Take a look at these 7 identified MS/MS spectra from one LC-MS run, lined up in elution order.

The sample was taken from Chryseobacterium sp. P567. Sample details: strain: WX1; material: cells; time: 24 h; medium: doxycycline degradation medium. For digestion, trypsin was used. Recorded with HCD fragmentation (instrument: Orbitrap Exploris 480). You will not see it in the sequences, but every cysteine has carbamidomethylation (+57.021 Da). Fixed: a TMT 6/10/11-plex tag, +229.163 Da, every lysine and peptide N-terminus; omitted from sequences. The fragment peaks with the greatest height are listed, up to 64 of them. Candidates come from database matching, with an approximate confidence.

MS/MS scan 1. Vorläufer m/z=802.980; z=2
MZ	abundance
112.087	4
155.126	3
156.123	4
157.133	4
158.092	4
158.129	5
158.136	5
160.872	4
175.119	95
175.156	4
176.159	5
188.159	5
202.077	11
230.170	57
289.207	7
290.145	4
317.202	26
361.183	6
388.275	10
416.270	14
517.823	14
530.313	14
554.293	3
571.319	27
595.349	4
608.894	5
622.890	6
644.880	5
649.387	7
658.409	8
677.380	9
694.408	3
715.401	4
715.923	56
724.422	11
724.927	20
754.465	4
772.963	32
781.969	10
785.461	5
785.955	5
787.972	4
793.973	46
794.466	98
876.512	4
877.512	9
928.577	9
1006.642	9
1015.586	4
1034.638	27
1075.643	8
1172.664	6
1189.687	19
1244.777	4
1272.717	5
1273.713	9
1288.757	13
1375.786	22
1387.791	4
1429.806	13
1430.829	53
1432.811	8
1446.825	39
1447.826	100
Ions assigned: 175.119 -> y1 +R, 290.145 -> y2 +D, 361.183 -> y3 +A, 571.319 -> y5 +PL, 928.577 -> y6 +K, 1075.643 -> y7 +F, 1189.687 -> y8 +N, 595.349 -> y8++, 1288.757 -> y9 +V, 644.880 -> y9++, 317.202 -> b1 +S, 416.270 -> b2 +V, 530.313 -> b3 +N, 677.380 -> b4 +F, 1034.638 -> b5 +K, 517.823 -> b5++, 1244.777 -> b7 +PL, 622.890 -> b7++, 658.409 -> b8++ +A, 1430.829 -> b9 +D, 715.923 -> b9++, 158.092 -> y1-NH3, 554.293 -> y5-NH3, 1172.664 -> y8-NH3, 289.207 -> a1, 388.275 -> a2, 649.387 -> a4, 1006.642 -> a5, 793.973 -> precursor-H2O++, 794.466 -> precursor-NH3++, 112.087 -> imm(R-NH3), 230.170 -> whole tag
Candidates, best first: {"SVNFKPLADR": 0.99}
Order taken from the database: P6-L7

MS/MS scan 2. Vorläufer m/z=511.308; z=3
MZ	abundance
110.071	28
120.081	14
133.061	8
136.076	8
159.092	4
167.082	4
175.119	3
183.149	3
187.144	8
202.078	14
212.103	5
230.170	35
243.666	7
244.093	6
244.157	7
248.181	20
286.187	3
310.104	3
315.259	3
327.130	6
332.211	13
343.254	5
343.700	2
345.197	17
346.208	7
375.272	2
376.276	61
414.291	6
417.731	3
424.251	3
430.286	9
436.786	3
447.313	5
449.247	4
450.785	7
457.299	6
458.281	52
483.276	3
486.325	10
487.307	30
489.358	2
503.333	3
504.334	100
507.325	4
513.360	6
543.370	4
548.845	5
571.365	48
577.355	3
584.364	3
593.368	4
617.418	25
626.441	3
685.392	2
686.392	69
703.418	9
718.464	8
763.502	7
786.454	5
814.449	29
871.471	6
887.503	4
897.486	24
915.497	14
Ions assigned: 376.276 -> y1 +K, 504.334 -> y2 +Q, 617.418 -> y3 +I, 718.464 -> y4 +T, 345.197 -> b1 +D, 458.281 -> b2 +L, 571.365 -> b3 +I, 686.392 -> b4 +D, 814.449 -> b5 +Q, 915.497 -> b6 +T, 486.325 -> y2-H2O, 487.307 -> y2-NH3, 244.157 -> y2-NH3++, 897.486 -> b6-H2O, 430.286 -> a2, 543.370 -> a3, 786.454 -> a5, 887.503 -> a6, 244.093 -> internal DQ, 230.170 -> whole tag
Candidates, best first: {"DLIDQTIQK": 0.99}
Source protein: Tetratricopeptide repeat protein (EU348_19200, A0A411DS80)
Order taken from the database: none

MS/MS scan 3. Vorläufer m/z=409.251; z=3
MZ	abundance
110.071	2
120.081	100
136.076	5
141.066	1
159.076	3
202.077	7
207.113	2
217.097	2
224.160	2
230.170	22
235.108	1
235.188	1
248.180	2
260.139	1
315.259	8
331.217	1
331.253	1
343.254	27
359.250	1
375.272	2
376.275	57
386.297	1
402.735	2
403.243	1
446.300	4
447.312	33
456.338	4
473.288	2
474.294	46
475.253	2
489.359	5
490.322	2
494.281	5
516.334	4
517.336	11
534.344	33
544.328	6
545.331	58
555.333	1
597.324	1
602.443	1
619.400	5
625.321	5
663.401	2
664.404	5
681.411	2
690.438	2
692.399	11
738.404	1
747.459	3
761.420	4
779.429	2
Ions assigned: 376.275 -> y1 +K, 447.312 -> y2 +A, 224.160 -> y2++, 534.344 -> y3 +S, 681.411 -> y4 +F, 343.254 -> b1 +I, 474.294 -> b2 +M, 545.331 -> b3 +A, 692.399 -> b4 +F, 779.429 -> b5 +S, 359.250 -> y1-NH3, 516.334 -> y3-H2O, 663.401 -> y4-H2O, 761.420 -> b5-H2O, 315.259 -> a1, 446.300 -> a2, 517.336 -> a3, 664.404 -> a4, 403.243 -> precursor-H2O+++, 141.066 -> internal SA-H2O, 159.076 -> internal SA, 207.113 -> internal FS-CO, 217.097 -> internal FS-H2O, 235.108 -> internal FS, 120.081 -> imm(F), 230.170 -> whole tag
Candidates, best first: {"IMAFSAK": 0.99}
Order taken from the database: none

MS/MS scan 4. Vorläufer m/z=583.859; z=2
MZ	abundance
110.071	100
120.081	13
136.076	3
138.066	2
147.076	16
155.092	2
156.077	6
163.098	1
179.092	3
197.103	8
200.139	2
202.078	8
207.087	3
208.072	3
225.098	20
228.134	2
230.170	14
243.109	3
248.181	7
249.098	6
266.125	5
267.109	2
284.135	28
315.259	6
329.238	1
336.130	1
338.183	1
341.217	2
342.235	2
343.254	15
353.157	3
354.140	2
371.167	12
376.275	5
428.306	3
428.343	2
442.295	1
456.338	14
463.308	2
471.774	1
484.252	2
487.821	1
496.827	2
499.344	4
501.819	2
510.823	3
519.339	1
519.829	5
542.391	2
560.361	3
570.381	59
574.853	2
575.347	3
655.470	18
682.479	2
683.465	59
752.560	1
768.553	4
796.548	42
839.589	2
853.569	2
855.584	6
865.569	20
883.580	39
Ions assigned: 147.076 -> y1 +Q, 284.135 -> y2 +H, 371.167 -> y3 +S, 484.252 -> y4 +L, 343.254 -> b1 +L, 456.338 -> b2 +I, 570.381 -> b3 +N, 683.465 -> b4 +I, 796.548 -> b5 +L, 883.580 -> b6 +S, 510.823 -> b7++ +H, 266.125 -> y2-H2O, 267.109 -> y2-NH3, 353.157 -> y3-H2O, 354.140 -> y3-NH3, 865.569 -> b6-H2O, 501.819 -> b7-H2O++, 315.259 -> a1, 428.343 -> a2, 542.391 -> a3, 655.470 -> a4, 768.553 -> a5, 855.584 -> a6, 574.853 -> precursor-H2O++, 575.347 -> precursor-NH3++, 197.103 -> internal SH-CO, 200.139 -> internal IN-CO, 207.087 -> internal SH-H2O, 225.098 -> internal SH, 228.134 -> internal IN, 338.183 -> internal LSH, 341.217 -> internal INI, 110.071 -> imm(H), 230.170 -> whole tag
Candidates, best first: {"LINILSHQ": 0.99}
Source protein: Glyoxalase (EU348_09730, A0A411DMC7)
Order taken from the database: none

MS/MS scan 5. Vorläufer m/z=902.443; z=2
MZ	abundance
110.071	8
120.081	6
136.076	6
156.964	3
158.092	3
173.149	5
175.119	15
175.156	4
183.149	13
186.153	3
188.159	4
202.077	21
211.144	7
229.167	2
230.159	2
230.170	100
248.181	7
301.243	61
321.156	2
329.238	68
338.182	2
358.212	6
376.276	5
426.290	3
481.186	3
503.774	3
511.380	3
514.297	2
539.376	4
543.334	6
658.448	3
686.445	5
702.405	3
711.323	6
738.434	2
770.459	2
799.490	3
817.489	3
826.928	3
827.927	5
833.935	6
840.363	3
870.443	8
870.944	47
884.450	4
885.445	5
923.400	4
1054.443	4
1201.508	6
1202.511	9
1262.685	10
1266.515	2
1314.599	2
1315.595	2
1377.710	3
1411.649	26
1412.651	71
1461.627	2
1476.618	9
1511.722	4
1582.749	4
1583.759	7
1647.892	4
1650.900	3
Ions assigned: 175.119 -> y1 +R, 338.182 -> y2 +Y, 711.323 -> y5 +NVC, 840.363 -> y6 +E, 329.238 -> b1 +V, 426.290 -> b2 +P, 539.376 -> b3 +I, 686.445 -> b4 +F, 817.489 -> b5 +M, 158.092 -> y1-NH3, 321.156 -> y2-NH3, 481.186 -> y3-NH3, 923.400 -> y7-CH4SO, 1054.443 -> y8-CH4SO, 1201.508 -> y9-CH4SO, 1314.599 -> y10-CH4SO, 1411.649 -> y11-CH4SO, 301.243 -> a1, 511.380 -> a3, 658.448 -> a4, 870.443 -> precursor-CH4SO++, 358.212 -> internal PIF, 120.081 -> imm(F), 136.076 -> imm(Y), 230.170 -> whole tag, 1315.595 -> y10-CH4SO isotope
Candidates, best first: {"VPIFMM(+15.99)ENVCYR": 0.90, "VPIFM(+15.99)MENVCYR": 0.10}
Order taken from the database: N8-C10

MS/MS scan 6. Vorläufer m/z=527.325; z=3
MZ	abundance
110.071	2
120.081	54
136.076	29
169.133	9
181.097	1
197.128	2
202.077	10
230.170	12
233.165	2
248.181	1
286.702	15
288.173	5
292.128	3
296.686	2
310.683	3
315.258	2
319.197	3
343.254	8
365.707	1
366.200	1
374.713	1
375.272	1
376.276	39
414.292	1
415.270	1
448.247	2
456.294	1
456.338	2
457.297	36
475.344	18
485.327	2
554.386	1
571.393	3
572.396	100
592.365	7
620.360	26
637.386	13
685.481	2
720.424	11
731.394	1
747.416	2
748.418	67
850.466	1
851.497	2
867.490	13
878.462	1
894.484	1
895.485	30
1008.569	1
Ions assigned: 376.276 -> y1 +K, 475.344 -> y2 +V, 572.396 -> y3 +P, 286.702 -> y3++, 685.481 -> y4 +I, 343.254 -> b1 +L, 457.297 -> b2 +N, 620.360 -> b3 +Y, 748.418 -> b4 +Q, 895.485 -> b5 +F, 1008.569 -> b6 +I, 554.386 -> y3-H2O, 731.394 -> b4-NH3, 878.462 -> b5-NH3, 315.258 -> a1, 592.365 -> a3, 720.424 -> a4, 867.490 -> a5, 169.133 -> internal PV-CO, 197.128 -> internal PV, 292.128 -> internal YQ, 120.081 -> imm(F), 136.076 -> imm(Y), 230.170 -> whole tag
Candidates, best first: {"LNYQFIPVK": 0.99}
Source protein: NAD-dependent epimerase/dehydratase family protein (EU348_03700, A0A411DIW4)
Order taken from the database: none

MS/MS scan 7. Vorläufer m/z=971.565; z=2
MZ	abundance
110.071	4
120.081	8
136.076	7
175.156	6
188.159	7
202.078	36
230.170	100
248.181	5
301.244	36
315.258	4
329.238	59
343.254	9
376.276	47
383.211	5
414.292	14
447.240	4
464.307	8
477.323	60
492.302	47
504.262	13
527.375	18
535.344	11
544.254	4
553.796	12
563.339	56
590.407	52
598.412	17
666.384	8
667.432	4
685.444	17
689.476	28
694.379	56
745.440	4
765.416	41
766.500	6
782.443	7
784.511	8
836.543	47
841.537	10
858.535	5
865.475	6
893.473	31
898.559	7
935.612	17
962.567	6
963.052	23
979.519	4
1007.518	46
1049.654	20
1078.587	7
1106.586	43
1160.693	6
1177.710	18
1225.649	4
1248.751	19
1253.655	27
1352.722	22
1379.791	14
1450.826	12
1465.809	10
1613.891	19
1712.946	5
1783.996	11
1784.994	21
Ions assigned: 376.276 -> y1 +K, 477.323 -> y2 +T, 590.407 -> y3 +I, 689.476 -> y4 +V, 836.543 -> y5 +F, 935.612 -> y6 +V, 1049.654 -> y7 +N, 1177.710 -> y8 +Q, 1248.751 -> y9 +A, 1379.791 -> y10 +M, 343.254 -> b1 +I, 563.339 -> b3 +YG, 694.379 -> b4 +M, 765.416 -> b5 +A, 893.473 -> b6 +Q, 1007.518 -> b7 +N, 1106.586 -> b8 +V, 1253.655 -> b9 +F, 1352.722 -> b10 +V, 1465.809 -> b11 +I, 1160.693 -> y8-NH3, 315.258 -> a1, 535.344 -> a3, 666.384 -> a4, 865.475 -> a6, 979.519 -> a7, 1078.587 -> a8, 962.567 -> precursor-H2O++, 963.052 -> precursor-NH3++, 120.081 -> imm(F), 136.076 -> imm(Y), 230.170 -> whole tag
Candidates, best first: {"IYGMAQNVFVITK": 0.99}
Order taken from the database: Y2-G3